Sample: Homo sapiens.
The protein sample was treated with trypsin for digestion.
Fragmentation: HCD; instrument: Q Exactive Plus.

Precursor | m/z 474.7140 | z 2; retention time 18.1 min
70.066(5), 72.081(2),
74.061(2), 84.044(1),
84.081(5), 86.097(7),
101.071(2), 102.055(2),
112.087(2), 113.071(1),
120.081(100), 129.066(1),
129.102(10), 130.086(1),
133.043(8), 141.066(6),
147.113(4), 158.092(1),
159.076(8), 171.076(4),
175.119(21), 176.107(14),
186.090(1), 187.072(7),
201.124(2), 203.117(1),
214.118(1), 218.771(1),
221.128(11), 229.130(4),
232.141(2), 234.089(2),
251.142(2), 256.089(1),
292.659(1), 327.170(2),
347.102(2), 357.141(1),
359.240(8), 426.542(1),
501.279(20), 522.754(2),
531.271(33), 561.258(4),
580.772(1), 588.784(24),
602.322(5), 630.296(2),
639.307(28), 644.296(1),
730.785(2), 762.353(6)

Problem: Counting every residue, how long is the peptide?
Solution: It contains 8 residues.

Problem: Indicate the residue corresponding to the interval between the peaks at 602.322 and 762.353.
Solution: The gap amounts to 160.031; the matching residue is cysteine (C) with carbamidomethylation at residue mass 160.031.

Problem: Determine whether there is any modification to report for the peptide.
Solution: Yes. Modification entry: carbamidomethylation on C3.

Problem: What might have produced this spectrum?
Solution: GEC[+57.0215]TPTQR
Estimated probability: 95%
Other possibilities: -

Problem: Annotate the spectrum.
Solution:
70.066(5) imm P, 72.081(2) n/a,
74.061(2) imm T, 84.044(1) imm E-H2O,
84.081(5) n/a, 86.097(7) n/a,
101.071(2) imm Q, 102.055(2) imm E,
112.087(2) imm R-NH3, 113.071(1) n/a,
120.081(100) n/a, 129.066(1) n/a,
129.102(10) n/a, 130.086(1) n/a,
133.043(8) imm C(cam), 141.066(6) n/a,
147.113(4) n/a, 158.092(1) y1-NH3+,
159.076(8) a2+, 171.076(4) n/a,
175.119(21) y1+, 176.107(14) n/a,
186.090(1) n/a, 187.072(7) b2+,
201.124(2) n/a, 203.117(1) n/a,
214.118(1) n/a, 218.771(1) n/a,
221.128(11) n/a, 229.130(4) n/a,
232.141(2) n/a, 234.089(2) n/a,
251.142(2) y4++, 256.089(1) n/a,
292.659(1) y5-H2O++, 327.170(2) n/a,
347.102(2) b3+, 357.141(1) n/a,
359.240(8) n/a, 426.542(1) n/a,
501.279(20) y4+, 522.754(2) n/a,
531.271(33) n/a, 561.258(4) n/a,
580.772(1) n/a, 588.784(24) n/a,
602.322(5) y5+, 630.296(2) n/a,
639.307(28) n/a, 644.296(1) n/a,
730.785(2) n/a, 762.353(6) y6+

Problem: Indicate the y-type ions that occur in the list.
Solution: y1, y4, y5 and y6.

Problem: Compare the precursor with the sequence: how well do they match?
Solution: m/z calculated: 474.7138. Resulting error: +0.4 ppm.